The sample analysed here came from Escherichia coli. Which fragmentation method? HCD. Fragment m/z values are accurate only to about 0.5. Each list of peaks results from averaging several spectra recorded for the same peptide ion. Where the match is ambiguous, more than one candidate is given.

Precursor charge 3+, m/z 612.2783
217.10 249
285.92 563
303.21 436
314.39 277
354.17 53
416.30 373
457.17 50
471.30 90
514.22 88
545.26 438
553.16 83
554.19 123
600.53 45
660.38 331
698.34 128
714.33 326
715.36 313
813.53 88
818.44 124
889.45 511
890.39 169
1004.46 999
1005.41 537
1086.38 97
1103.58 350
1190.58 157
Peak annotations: 303.21: y2, 416.30: y3, 545.26: y4, 660.38: y5, 889.45: y7, 1004.46: y8, 1103.58: y9, 1190.58: y10, 714.33: b8-H2O, 813.53: b9-H2O, 217.10: a2, 890.39: y7 iso1, 1005.41: y8 iso1
Peptide call: PFAGNTGSVDDNDEIQR, probability 99%
Elemental formula: C75H115N23O31; Calculated monoisotopic mass: 1833.8129 Da; Taxon: Escherichia coli